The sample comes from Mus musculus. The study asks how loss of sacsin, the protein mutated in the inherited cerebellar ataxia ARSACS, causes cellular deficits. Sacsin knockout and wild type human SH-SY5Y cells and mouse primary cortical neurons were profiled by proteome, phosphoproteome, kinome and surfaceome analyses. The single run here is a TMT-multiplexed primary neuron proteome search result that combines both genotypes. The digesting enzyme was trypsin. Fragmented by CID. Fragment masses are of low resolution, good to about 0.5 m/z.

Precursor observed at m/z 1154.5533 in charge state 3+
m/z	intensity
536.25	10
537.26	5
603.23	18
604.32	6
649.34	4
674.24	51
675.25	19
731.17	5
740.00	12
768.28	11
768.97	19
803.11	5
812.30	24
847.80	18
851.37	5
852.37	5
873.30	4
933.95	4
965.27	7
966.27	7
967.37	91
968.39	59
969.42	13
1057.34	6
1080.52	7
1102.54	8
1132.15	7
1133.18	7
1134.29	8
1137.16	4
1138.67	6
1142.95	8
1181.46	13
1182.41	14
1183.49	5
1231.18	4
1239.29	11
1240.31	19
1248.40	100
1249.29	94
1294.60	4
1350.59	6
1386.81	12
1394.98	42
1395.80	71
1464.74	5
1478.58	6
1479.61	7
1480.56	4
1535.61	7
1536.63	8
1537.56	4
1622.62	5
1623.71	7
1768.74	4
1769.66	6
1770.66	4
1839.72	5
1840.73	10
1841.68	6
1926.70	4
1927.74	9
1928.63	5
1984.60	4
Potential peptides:
1. [+229.1629]-EEDAPPVPSPTSC[+57.0215]TAASGPSLTDNSDIC[+57.0215]K[+229.1629] | firm, 99%
Modifications: a TMT 6/10/11-plex tag on the N-terminus, carbamidomethylation on C13, carbamidomethylation on C28 and a TMT 6/10/11-plex tag on K29
Cleavages seen: 14 of 28
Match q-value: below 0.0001
Order not fixed by the main ion series: E1-D3, P5-V7, P8-A15, P19-S20, S25-D26, C28-K29
Assignments:
536.25 y(2)
603.23 b(3)
604.32 b(3) M+1
649.34 y(3)
674.24 b(4)
675.25 b(4) M+1
740.00 y(11)++
768.28 y(12)++
812.30 y(13)++
847.80 y(14)++
851.37 y(5)
965.27 y(6)
967.37 b(7)
968.39 b(7) M+1
1080.52 y(7)
1132.15 b(21)-H2O++
1181.46 y(8)
1182.41 b(22)-H2O++
1240.31 b(23)-H2O++
1248.40 y(22)++ or b(10)
1294.60 y(9)
1394.98 y(25)++
1535.61 y(12)
1536.63 y(12) M+1
1622.62 y(13)
1768.74 b(15)
1839.72 b(16)
1926.70 b(17)